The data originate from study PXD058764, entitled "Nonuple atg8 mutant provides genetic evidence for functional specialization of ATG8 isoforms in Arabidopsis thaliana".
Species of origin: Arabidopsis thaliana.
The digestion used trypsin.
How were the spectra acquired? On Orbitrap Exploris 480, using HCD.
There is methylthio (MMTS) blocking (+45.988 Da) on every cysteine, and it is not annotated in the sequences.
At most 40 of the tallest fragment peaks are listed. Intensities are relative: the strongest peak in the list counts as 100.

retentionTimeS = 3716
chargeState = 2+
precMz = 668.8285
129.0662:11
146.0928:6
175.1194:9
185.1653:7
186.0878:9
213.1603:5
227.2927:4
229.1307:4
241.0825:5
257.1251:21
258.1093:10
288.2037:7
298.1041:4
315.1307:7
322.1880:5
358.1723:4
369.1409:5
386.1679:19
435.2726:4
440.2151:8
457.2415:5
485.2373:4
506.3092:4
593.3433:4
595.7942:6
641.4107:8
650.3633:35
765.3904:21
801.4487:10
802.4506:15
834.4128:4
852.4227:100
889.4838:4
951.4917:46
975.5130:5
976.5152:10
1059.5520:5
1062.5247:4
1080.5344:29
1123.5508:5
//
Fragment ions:
y1 +R	175.1194
y2 +F	322.1880
y3 +L	435.2726
y4 +A	506.3092
y5 +S	593.3433
y6 +G	650.3633
y7 +D	765.3904
y8 +S	852.4227
y9 +V	951.4917
y10 +Q(deam)	1080.5344
b2 +AG	129.0662
b3 +Q	257.1251
b4 +Q(deam)	386.1679
b5 +V	485.2373
y8-H2O	834.4128
y10-H2O	1062.5247
y11-H2O²⁺	595.7942
b4-NH3	369.1409
a3	229.1307
a4	358.1723
a5	457.2415
internal GQ	186.0878
internal QQ(deam)	258.1093
internal GQQ(deam)	315.1307
Proposed peptides:
- AGQQ(deam)VSDGSALFR (probable, 95%)
Modified residues: deamidation on Q4
Chemical formula: C56H89N17O21
Matched intensity: 77%
Bonds covered: 11 of 12
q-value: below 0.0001
Residues the ladder does not order: A1-G2